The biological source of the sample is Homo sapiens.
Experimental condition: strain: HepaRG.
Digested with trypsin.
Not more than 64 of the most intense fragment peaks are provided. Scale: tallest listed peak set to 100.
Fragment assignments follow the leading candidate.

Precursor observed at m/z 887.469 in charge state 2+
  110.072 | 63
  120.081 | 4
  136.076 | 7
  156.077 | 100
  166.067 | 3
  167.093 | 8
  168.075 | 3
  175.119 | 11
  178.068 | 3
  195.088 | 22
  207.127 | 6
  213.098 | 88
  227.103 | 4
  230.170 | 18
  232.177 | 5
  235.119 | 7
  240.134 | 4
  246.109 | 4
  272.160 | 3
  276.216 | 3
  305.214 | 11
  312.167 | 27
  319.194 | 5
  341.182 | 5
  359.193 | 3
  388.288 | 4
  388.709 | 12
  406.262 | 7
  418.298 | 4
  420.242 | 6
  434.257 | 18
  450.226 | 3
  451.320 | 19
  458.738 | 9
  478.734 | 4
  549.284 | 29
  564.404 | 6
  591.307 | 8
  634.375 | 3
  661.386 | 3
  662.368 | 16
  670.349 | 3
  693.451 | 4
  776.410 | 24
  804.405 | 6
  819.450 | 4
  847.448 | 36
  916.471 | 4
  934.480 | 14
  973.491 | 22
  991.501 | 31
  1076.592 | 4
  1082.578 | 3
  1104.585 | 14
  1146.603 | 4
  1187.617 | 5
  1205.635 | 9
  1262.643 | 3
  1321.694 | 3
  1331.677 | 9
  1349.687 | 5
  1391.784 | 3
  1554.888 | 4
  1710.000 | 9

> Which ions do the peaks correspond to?
156.077: y1 +H, 213.098: y2 +G, 312.167: y3 +V, 670.349: y7, 434.257: b1 +(+304.21)-E, 549.284: b2 +D, 662.368: b3 +L, 776.410: b4 +N, 847.448: b5 +A, 934.480: b6 +S, 991.501: b7 +G, 1104.585: b8 +L, 1205.635: b9 +T, 1262.643: b10 +G, 1349.687: b11 +S, 195.088: y2-H2O, 916.471: b6-H2O, 973.491: b7-H2O, 1187.617: b9-H2O, 1331.677: b11-H2O, 406.262: a1, 634.375: a3, 819.450: a5, 1076.592: a8, 1321.694: a11, 246.109: int(TGS), 272.160: int(GLT), 359.193: int(SGLT), 110.072: immonium H, 305.214: whole tag

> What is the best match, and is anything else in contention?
{"(+304.21)-EDLNASGLTGSIVGH": 0.99}